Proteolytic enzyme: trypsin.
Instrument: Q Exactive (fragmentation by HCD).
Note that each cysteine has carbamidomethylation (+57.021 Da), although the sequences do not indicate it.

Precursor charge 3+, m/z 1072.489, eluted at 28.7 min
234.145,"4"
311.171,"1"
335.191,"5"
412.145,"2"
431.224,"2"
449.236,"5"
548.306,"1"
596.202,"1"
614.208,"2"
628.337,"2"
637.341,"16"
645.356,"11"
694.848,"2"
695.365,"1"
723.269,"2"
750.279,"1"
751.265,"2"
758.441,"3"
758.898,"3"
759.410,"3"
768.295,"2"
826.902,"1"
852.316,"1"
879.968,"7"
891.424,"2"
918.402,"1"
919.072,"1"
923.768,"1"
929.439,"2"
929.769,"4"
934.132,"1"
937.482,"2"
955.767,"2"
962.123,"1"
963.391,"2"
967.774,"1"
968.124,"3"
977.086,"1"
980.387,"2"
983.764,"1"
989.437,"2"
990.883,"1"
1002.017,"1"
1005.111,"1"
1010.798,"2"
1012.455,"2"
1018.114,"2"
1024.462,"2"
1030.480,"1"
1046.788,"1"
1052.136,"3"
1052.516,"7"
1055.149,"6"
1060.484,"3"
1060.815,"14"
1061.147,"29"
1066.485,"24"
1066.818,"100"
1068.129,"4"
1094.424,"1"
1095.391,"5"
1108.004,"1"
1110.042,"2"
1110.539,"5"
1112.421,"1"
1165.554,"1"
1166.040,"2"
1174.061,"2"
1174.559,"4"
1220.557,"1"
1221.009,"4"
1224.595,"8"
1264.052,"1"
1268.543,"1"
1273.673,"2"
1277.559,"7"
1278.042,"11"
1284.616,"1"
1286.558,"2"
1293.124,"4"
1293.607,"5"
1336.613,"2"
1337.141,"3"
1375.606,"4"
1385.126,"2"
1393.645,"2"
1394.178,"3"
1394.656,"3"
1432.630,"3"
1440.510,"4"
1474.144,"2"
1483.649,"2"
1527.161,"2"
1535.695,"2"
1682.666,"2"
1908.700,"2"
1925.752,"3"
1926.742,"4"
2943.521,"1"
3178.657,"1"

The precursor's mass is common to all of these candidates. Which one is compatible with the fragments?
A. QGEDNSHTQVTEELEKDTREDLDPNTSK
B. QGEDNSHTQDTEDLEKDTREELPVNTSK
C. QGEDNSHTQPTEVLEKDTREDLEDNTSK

(B)
Ion types: b and y; matched: 12 for A, 22 for B and 10 for C.

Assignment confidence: confident
Peak identities: 234.145 = y2 | 311.171 = int. PVN | 335.191 = y3 | 412.145 = b4-H2O | 431.224 = y4-H2O | 449.236 = y4 | 548.306 = y5 | 614.208 = b6-NH3 | 628.337 = y6-NH3 | 637.341 = y11++ | 645.356 = y6 | 694.848 = y12++ | 750.279 = b7-H2O | 751.265 = b7-NH3 | 758.441 = y7 | 758.898 = y13++ | 768.295 = b7 | 852.316 = b8-NH3 | 879.968 = y15++ | 937.482 = y16++ | 963.391 = b17-NH3++ | 980.387 = b9-NH3 | 1002.017 = y17++ | 1010.798 = y26+++ | 1052.516 = y18++ | 1066.485 = prec-H2O+++ | 1066.818 = prec-NH3+++ | 1094.424 = b10-H2O | 1095.391 = b10-NH3 | 1110.042 = y19++ | 1110.539 = y19++ iso1 | 1112.421 = b10 | 1165.554 = y20-NH3++ | 1174.061 = y20++ | 1174.559 = y20++ iso1 | 1221.009 = b21-NH3++ | 1224.595 = y21++ | 1273.673 = y11 | 1277.559 = b22-NH3++ | 1284.616 = y22-NH3++ | 1293.124 = y22++ | 1336.613 = y23++ | 1375.606 = b24-NH3++ | 1385.126 = y24-NH3++ | 1393.645 = y24++ | 1432.630 = b25-NH3++ | 1440.510 = b13-NH3 | 1535.695 = y27-NH3++ | 1682.666 = b15-NH3 | 1925.752 = b17-NH3 | 1926.742 = b17-NH3 iso1